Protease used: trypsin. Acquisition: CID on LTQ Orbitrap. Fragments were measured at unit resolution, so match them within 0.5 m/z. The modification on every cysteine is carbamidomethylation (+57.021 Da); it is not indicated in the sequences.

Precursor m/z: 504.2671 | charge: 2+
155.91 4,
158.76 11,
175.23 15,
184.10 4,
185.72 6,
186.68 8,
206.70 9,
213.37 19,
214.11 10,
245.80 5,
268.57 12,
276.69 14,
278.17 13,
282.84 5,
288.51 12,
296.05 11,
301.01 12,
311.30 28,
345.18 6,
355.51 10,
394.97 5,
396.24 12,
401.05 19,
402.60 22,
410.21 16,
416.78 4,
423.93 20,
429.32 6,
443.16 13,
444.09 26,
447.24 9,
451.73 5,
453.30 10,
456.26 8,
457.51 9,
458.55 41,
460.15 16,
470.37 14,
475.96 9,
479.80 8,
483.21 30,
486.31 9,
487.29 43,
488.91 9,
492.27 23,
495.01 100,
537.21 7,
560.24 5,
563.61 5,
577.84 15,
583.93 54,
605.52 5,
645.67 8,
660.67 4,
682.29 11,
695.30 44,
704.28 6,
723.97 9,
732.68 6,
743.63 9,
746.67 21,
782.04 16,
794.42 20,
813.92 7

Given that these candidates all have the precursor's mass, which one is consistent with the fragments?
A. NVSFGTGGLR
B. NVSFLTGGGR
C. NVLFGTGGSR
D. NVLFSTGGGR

A (NVSFGTGGLR). b and y ions that find a matching peak: 9 for A, 6 for B, 5 for C and 4 for D.

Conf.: very strong
Explained peaks: y1 (175.23); b2 (214.11); y3 (345.18); y5-NH3 (486.31); b5-H2O (487.29); prec-H2O++ (495.01); y6 (560.24); y8 (794.42)